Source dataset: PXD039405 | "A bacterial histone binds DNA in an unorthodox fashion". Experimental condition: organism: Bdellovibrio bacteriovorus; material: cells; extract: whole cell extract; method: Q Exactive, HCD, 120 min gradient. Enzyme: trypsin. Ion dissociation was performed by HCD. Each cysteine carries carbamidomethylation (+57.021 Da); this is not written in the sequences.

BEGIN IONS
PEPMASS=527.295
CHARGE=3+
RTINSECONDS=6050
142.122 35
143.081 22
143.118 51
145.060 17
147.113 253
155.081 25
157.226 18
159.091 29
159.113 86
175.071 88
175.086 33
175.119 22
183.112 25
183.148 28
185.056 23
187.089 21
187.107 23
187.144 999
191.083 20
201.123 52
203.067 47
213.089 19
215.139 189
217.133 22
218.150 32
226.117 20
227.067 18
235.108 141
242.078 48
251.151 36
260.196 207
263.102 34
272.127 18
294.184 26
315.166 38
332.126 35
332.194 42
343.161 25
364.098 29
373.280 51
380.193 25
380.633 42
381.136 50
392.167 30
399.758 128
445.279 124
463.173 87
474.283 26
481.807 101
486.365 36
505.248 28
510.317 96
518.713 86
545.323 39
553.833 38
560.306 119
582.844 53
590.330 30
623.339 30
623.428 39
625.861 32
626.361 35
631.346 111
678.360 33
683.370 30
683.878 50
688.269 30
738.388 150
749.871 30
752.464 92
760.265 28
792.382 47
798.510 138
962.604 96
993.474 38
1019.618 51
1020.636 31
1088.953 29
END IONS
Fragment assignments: y3(2+) at 187.144, y1 at 147.113, y2 at 260.196, b2 at 215.139, y8(2+) at 481.807, y9(2+) at 510.317, y8 at 962.604, y6 at 752.464, int DS-CO at 175.071, y3 at 373.280, y9 at 1019.618, y13(2+) M+1 at 683.878, int DS at 203.067, y5 at 623.428, y10-NH3(2+) at 545.323, y10(2+) at 553.833, int HL at 251.151, y4 at 486.365, y12(2+) M+1 at 626.361, y12(2+) at 625.861, int PIEHL at 590.330, y13(2+) at 683.370, int GP at 155.081, int IEH at 380.193, int DS-H2O at 185.056, int SG at 145.060
Assignment: TLDSGSGPIEHLILK, 0.99
Modifications: none | Monoisotopic mass: 1578.8617 Da | Bonds covered: 11 of 14 | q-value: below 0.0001 | Observed mass: 1578.863 Da | Order not shown by the fragments: T1-L2, S4-G5, P8-I9